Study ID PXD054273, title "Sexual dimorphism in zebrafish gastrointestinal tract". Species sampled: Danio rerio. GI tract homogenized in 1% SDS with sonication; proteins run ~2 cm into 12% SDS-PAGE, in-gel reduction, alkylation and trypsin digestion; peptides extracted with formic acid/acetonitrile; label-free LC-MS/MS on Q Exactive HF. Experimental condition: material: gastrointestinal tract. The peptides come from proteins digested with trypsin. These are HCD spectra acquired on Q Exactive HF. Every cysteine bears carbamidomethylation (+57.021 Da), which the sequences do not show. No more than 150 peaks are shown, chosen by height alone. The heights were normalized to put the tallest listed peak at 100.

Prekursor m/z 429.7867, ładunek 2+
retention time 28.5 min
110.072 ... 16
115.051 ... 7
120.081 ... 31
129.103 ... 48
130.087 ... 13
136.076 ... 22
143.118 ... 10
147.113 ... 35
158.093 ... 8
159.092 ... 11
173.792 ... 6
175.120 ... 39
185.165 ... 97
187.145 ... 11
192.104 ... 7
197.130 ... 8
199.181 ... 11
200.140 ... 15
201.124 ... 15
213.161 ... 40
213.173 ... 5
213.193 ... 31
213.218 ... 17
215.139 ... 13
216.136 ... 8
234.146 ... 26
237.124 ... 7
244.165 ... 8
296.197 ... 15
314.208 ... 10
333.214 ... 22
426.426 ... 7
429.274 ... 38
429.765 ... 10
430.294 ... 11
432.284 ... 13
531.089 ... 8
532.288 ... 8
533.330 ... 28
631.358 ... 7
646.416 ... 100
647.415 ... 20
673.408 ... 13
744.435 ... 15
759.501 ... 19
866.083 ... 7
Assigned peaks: y1 +K at 147.113, y2 +S at 234.146, y3 +V at 333.214, y4 +V at 432.284, y5 +T at 533.330, y6 +L at 646.416, y7 +L at 759.501, b2 +VL at 213.161, y1-H2O at 129.103, y1-NH3 at 130.087, y2-H2O at 216.136, a2 at 185.165, internal-LT-CO at 187.145, internal-LT-H2O at 197.130, internal-TV at 201.124, internal-LT at 215.139, internal-LTV-H2O at 296.197, internal-LTV at 314.208, y6 M+1 at 647.415
Likeliest peptide: VLLTVVSK
Chance of being right: 0.99
Modified residues: none
Calculated monoisotopic mass: 857.5586 Da
Share of listed intensity explained: 59%
Bond coverage: 7 of 7
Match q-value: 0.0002
Protein match: Dehydrogenase/reductase (SDR family) member 13-like 1 (dhrs13l1, Q6P001)
Location: 249-256
Organism: Danio rerio
Measured neutral mass: 857.559 Da
Stretches of unproven order: none